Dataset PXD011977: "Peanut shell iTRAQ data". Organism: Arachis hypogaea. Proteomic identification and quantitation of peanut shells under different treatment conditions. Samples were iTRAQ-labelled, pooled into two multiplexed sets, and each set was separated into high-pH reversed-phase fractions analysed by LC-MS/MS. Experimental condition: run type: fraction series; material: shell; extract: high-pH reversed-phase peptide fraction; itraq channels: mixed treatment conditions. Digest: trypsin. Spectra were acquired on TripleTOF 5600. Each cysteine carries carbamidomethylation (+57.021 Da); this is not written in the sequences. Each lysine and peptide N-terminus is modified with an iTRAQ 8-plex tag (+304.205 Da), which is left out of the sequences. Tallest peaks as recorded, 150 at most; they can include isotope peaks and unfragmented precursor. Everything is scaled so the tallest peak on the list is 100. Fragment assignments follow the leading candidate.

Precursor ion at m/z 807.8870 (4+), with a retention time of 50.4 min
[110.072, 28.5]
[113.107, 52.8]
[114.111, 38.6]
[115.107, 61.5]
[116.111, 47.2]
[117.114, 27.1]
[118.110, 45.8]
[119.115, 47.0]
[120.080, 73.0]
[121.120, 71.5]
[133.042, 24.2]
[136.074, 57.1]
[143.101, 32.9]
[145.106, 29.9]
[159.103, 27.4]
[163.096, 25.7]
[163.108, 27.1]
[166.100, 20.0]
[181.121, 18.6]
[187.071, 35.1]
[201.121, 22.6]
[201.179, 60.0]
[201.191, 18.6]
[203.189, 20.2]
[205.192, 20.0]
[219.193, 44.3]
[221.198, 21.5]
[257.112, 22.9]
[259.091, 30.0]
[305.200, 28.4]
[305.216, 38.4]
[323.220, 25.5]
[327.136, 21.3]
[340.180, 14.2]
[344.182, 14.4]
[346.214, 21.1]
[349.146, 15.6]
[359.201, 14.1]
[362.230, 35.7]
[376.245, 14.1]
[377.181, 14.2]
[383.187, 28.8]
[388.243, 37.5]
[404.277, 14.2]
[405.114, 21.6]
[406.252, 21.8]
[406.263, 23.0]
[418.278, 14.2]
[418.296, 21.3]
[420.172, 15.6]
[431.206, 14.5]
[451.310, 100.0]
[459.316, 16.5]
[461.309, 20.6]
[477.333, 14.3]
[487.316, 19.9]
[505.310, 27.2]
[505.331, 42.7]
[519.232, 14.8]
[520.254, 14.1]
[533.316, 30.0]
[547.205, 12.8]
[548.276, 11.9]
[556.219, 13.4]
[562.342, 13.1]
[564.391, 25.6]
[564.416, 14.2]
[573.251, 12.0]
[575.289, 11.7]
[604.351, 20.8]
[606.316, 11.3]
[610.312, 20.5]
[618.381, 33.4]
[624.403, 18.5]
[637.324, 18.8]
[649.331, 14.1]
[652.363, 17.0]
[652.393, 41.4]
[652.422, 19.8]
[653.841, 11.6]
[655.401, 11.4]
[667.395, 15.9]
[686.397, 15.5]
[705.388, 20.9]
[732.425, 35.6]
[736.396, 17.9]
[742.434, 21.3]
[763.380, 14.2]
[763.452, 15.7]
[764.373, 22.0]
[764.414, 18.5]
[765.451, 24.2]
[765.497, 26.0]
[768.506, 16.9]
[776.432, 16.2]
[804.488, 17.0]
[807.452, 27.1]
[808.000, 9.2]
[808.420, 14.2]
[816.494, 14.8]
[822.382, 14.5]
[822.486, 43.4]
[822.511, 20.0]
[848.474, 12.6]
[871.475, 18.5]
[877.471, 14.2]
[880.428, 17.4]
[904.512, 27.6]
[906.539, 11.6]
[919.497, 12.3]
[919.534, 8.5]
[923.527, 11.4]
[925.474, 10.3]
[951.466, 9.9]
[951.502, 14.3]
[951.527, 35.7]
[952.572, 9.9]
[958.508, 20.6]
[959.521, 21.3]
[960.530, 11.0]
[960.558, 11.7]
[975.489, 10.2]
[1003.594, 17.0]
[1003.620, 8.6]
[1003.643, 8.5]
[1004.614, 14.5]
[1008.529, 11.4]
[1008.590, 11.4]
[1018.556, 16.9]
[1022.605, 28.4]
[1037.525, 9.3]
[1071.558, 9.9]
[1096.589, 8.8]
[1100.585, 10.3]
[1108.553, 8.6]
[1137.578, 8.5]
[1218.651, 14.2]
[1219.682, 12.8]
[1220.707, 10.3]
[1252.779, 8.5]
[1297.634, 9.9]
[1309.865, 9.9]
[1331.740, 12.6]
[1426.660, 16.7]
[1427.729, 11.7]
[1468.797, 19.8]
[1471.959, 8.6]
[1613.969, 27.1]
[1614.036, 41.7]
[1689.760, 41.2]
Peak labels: 451.31: y1, 742.43: y3, 871.48: y4, 1008.53: y5, 1137.58: y6, 1689.76: y11, 406.26: b1, 505.33: b2, 652.39: b3, 822.51: b5, 951.53: b6, 1297.63: b9, 1426.66: b10, 562.34: y2-NH3, 487.32: b2-H2O, 804.49: b5-H2O, 477.33: a2, 624.40: a3, 110.07: Imm-H, 133.04: Imm-C(cam), 136.07: Imm-Y, 113.11: reporter ion, 114.11: reporter ion, 115.11: reporter ion, 116.11: reporter ion, 117.11: reporter ion, 118.11: reporter ion, 119.12: reporter ion, 121.12: reporter ion
What it could be:
- TVFLGEACDELGGMFCEHEYQK	highly likely
Formula: C127[13C]14H214N34[15N]2O44S3 | Calculated monoisotopic mass: 3227.5187 Da | Precursor mass error: +0.1 ppm | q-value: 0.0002 | Stretches of unproven order: L4-G5, A7-D9, G12-C16, Y20-Q21